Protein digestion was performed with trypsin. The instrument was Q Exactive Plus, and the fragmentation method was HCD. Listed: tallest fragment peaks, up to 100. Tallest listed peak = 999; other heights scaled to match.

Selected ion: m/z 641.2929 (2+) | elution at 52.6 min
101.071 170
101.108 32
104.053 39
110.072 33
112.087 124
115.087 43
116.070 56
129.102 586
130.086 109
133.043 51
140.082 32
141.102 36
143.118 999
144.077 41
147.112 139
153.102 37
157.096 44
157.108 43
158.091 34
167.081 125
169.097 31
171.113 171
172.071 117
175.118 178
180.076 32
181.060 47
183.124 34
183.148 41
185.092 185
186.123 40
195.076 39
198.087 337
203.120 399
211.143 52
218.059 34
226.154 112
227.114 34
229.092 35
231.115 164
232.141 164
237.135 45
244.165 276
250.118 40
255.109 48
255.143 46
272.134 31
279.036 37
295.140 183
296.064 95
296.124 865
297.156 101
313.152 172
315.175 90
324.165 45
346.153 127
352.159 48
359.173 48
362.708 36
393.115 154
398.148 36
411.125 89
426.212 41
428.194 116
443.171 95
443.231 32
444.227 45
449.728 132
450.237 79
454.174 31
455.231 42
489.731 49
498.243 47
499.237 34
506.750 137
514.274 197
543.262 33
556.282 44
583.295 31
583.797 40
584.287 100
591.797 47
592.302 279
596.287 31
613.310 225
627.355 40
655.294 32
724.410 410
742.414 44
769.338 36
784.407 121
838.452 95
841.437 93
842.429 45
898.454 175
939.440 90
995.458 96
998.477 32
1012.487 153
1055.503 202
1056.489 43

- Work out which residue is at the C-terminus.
  The residue is arginine (R).

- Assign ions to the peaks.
  101.071 → imm(Q)
101.108 → a1+
112.087 → imm(R-NH3)
133.043 → imm(C(cam))
157.108 → y1-H2O+
158.091 → y1-NH3+
169.097 → b2-NH3+
175.118 → y1+
186.123 → b2+
232.141 → y2+
315.175 → y3-H3PO4+
346.153 → b3+
362.708 → y7-H3PO4++
426.212 → b8-H2O++
443.171 → b4-NH3+
443.231 → y4-H3PO4+
514.274 → y5-H3PO4+
592.302 → prec-H3PO4++
627.355 → y6-H3PO4+
724.410 → y7-H3PO4+
838.452 → y8-H3PO4+
998.477 → y9-H3PO4+
1055.503 → y10-H3PO4+

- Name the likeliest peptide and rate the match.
  KGC[Carbamidomethyl]NPLAQT[Phospho]GR (0.99)

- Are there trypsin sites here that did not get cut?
  Cleavage was missed after K1, for a total of 1.

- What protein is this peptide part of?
  Rhophilin-2 (RHPN2, Q8IUC4), residues 23 to 33.